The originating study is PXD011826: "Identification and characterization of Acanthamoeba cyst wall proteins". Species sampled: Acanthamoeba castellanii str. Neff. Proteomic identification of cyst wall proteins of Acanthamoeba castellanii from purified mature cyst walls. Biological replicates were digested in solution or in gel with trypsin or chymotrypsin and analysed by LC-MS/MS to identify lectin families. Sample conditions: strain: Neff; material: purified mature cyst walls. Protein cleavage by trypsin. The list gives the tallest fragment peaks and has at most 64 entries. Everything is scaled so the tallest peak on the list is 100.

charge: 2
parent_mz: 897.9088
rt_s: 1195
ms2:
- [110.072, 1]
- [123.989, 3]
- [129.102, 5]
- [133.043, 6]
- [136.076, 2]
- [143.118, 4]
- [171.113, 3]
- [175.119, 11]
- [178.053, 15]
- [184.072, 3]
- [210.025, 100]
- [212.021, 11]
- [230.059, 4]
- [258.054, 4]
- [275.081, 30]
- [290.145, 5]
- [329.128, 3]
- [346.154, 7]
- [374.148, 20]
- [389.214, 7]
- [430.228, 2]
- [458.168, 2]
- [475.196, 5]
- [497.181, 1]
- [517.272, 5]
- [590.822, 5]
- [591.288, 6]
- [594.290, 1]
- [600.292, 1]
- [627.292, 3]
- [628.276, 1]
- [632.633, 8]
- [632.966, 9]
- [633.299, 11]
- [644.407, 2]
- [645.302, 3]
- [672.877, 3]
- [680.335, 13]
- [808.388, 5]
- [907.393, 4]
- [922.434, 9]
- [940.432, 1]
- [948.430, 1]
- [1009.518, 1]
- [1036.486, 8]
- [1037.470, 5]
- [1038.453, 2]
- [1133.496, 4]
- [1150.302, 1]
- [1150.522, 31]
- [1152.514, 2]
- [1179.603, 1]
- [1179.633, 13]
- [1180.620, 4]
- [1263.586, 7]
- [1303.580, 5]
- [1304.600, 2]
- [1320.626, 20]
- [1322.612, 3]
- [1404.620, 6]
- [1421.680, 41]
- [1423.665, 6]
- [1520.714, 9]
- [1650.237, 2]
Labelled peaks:
- 133.04: a1
- 136.08: immonium Y
- 143.12: internal GL-CO
- 171.11: internal GL
- 175.12: y1
- 258.05: b2-NH3
- 275.08: b2
- 290.15: y2
- 346.15: a3
- 374.15: b3
- 389.21: y3
- 458.17: b4-NH3
- 475.20: b4
- 517.27: y4
- 627.29: b6-H2O
- 628.28: b6-NH3
- 645.30: b6
- 680.34: y5
- 808.39: y6
- 922.43: y7
- 1036.49: y8
- 1133.50: y9-NH3
- 1150.52: y9
- 1320.63: y11
- 1421.68: y12
Potential peptides:
1. C(cam)NVTGLNNNQYQVDR (90%)
Formula: C72H115N25O27S; Theoretical neutral mass: 1793.8115 Da; Mass error: -4.7 ppm; Intensity explained: 48%; Bond coverage: 12 of 14; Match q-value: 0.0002; Taxon: Acanthamoeba castellanii; Residues the ladder does not order: C1-N2, G5-L6